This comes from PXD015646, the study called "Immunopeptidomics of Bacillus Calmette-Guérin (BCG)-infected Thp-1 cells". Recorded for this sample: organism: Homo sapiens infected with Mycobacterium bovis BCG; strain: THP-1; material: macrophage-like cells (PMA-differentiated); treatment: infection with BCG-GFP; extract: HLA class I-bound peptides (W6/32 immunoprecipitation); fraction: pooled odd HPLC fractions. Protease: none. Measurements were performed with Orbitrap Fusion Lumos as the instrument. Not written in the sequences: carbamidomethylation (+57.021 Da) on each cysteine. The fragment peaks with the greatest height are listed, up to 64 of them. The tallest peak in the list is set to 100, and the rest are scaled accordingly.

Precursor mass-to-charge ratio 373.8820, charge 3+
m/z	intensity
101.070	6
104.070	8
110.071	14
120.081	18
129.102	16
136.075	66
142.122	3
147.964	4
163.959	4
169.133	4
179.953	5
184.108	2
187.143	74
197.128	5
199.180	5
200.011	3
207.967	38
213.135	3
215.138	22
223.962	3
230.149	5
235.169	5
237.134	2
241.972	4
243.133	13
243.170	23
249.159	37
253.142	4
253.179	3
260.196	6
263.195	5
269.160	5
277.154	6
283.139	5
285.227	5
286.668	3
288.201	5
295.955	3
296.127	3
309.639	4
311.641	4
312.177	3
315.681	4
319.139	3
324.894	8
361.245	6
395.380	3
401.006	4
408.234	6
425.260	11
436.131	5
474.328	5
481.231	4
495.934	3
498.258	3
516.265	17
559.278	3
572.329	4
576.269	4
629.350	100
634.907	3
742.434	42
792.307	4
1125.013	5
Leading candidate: TLYLGFHRL - firm
Modifications: none
Elemental formula: C54H82N14O12
Error: +0.5 ppm
Matched intensity: 60%
Cleavages seen: 6 of 8
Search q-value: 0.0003
From protein: Ubiquitin conjugation factor E4 A (UBE4A, Q14139)
Position in protein: 517-525
Precursor neutral mass: 1118.624 Da
Interpreted peaks: 288.201 = y2+, 425.260 = y3+, 213.135 = y3++, 572.329 = y4+, 286.668 = y4++, 629.350 = y5+, 742.434 = y6+, 215.138 = b2+, 408.234 = y3-NH3+, 197.128 = b2-H2O+, 187.143 = a2+, 249.159 = internal-LY-CO, 277.154 = internal-LY, 498.258 = internal-GFHR, 110.071 = H immonium, 120.081 = F immonium, 136.075 = Y immonium